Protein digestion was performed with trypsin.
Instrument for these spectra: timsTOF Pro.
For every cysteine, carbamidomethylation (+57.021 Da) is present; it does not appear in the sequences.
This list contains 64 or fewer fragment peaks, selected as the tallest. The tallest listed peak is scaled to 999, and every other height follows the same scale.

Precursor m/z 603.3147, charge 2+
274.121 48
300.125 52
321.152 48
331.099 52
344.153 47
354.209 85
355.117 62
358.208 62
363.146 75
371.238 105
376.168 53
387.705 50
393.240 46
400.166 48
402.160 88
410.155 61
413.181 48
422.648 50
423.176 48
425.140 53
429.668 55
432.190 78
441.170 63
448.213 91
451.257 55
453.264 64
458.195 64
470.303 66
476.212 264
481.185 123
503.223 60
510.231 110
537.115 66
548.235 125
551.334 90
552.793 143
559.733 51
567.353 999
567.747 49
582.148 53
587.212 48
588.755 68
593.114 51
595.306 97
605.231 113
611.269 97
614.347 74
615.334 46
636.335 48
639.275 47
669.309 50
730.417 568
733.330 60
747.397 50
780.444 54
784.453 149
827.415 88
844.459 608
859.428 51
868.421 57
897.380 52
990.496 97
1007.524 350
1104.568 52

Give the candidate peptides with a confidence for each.
1. TPYNYPVPVR [99%]

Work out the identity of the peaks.
  344.153 b3-H2O
  354.209 y3-NH3
  371.238 y3
  441.170 int. YNY
  448.213 a4
  458.195 b4-H2O
  470.303 y4
  476.212 b4
  552.793 y9++
  567.353 y5
  639.275 b5
  730.417 y6
  844.459 y7
  990.496 y8-NH3
  1007.524 y8
  1104.568 y9